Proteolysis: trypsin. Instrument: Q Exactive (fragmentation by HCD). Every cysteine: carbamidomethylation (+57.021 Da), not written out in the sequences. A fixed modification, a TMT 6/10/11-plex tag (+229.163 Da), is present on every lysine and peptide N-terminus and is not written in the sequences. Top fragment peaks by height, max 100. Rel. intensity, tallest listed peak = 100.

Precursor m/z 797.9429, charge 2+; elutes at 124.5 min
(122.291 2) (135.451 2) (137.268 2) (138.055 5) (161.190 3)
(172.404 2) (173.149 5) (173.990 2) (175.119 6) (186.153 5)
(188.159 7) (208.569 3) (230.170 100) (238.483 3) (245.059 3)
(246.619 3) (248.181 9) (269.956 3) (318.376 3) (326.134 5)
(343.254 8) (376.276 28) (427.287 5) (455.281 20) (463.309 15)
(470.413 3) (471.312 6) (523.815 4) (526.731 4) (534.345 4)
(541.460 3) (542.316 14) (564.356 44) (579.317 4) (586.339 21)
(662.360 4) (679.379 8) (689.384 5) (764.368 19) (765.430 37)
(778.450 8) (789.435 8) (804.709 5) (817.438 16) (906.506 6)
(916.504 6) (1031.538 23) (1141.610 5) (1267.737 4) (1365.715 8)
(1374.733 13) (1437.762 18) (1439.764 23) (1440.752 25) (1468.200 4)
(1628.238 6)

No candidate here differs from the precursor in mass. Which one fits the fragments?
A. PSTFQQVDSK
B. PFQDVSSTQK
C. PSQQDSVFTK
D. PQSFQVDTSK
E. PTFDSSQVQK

Answer: D

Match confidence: 99%
Fragment assignments: 230.170 is tag ion | 376.276 is y1 | 427.287 is a2 | 455.281 is b2 | 463.309 is y2 | 542.316 is b3 | 564.356 is y3 | 662.360 is y4-NH3 | 679.379 is y4 | 689.384 is b4 | 778.450 is y5 | 789.435 is parent-NH3++ | 817.438 is b5 | 906.506 is y6 | 916.504 is b6 | 1031.538 is b7